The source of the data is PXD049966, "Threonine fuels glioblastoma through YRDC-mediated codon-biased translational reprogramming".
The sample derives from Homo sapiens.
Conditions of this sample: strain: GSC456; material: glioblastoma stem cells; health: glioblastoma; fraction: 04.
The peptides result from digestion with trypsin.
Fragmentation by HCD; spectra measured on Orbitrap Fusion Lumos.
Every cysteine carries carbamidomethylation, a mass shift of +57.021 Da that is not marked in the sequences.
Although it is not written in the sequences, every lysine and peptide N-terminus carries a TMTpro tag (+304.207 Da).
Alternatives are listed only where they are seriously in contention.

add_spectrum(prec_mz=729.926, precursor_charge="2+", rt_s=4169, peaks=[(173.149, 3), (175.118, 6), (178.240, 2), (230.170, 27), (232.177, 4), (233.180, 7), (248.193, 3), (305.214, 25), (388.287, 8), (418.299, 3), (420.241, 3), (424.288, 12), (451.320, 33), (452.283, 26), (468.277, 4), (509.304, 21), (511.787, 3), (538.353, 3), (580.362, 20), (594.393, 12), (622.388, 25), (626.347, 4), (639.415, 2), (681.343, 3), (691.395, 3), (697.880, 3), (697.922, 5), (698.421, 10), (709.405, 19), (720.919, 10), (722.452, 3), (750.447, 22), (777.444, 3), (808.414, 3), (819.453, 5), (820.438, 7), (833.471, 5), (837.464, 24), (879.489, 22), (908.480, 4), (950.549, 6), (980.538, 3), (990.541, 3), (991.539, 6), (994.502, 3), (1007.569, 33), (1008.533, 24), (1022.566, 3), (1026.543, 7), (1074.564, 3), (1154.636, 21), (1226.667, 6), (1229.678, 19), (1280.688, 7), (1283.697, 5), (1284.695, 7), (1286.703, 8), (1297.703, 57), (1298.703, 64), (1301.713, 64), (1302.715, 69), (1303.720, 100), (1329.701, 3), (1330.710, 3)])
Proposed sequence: FGIQEEK - almost certain
Explained intensity: 38%
Cleavages seen: 6 of 6
Neutral mass: 1457.837 Da
Order taken from the database: none
Interpreted peaks:
- 305.214: cleaved tag
- 424.288: a1
- 451.320: y1
- 452.283: b1
- 509.304: b2
- 580.362: y2
- 594.393: a3
- 622.388: b3
- 691.395: y3-H2O
- 709.405: y3
- 720.919: prec-H2O 2+
- 722.452: a4
- 750.447: b4
- 819.453: y4-H2O
- 820.438: y4-NH3
- 837.464: y4
- 879.489: b5
- 950.549: y5
- 980.538: a6
- 1007.569: y6
- 1008.533: b6